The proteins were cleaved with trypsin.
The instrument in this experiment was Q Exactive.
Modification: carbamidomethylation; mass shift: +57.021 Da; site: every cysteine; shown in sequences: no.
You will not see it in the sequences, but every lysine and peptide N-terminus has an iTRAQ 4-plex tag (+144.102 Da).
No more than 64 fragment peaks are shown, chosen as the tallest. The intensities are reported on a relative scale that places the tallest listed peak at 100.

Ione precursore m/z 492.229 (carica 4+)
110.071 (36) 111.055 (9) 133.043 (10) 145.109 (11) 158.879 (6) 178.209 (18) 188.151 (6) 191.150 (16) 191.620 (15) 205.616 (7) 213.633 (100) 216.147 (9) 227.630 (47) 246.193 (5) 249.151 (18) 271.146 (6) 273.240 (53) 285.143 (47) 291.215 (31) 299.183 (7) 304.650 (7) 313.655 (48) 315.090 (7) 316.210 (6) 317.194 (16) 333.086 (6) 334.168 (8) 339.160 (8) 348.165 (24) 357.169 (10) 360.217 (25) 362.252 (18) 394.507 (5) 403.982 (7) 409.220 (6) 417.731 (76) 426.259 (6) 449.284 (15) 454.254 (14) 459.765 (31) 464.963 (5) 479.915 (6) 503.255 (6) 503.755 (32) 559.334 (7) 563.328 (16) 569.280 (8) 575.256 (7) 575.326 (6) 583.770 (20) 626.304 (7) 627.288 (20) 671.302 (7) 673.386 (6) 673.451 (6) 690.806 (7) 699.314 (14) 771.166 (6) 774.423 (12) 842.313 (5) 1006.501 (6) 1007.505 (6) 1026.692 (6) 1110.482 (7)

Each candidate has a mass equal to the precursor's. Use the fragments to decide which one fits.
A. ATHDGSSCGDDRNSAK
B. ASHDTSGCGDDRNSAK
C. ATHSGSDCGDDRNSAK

The answer is A. Tally of matched b and y ions: 20 for A, 10 for B and 14 for C.

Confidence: 99%
Ions assigned: 291.22 = y1, 362.25 = y2, 449.28 = y3, 563.33 = y4, 360.22 = y5(2+), 417.73 = y6(2+), 1006.50 = y8, 503.76 = y8(2+), 583.77 = y9(2+), 627.29 = y10(2+), 699.31 = y12(2+), 216.15 = b1, 317.19 = b2, 454.25 = b3, 227.63 = b3(2+), 569.28 = b4, 285.14 = b4(2+), 626.30 = b5, 313.66 = b5(2+), 357.17 = b6(2+), 409.22 = y6-NH3(2+), 575.26 = y9-NH3(2+), 690.81 = y12-NH3(2+), 299.18 = b2-H2O, 304.65 = b5-H2O(2+), 348.17 = b6-H2O(2+), 188.15 = a1, 426.26 = a3, 333.09 = CGD internal, 110.07 = imm. H, 133.04 = imm. C(cam), 145.11 = tag ion, 1007.51 = y8+i